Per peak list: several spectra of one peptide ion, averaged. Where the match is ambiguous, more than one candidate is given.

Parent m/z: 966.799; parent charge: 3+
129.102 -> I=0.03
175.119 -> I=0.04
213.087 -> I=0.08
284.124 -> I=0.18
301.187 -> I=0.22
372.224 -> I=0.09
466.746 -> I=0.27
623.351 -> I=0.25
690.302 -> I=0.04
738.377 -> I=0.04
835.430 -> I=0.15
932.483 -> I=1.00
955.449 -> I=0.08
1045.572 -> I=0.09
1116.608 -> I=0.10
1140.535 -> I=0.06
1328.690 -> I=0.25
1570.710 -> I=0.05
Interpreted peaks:
175.119  y1
623.351  y5
738.377  y6
835.430  y7
932.483  y8
466.746  y8++
1045.572  y9
1116.608  y10
1328.690  y12
690.302  b6
955.449  b9
1140.535  b11
1570.710  b15
213.087  internal PD
284.124  internal PDA
Interpretation: KGC(cam)WTGPPAGQTQSNPDALPPDYSVVR
Conf.: probable
Mods: carbamidomethylation on C3
Formula: C126H192N36O41S
Calculated mass: 2897.3766 Da
Residues the ladder does not order: K1-G6, P7-A9, G10-Q11, T12-N15, P16-D17, Y23-V26

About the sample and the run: The sample originates from Homo sapiens. Tandem mass spectra were obtained by HCD.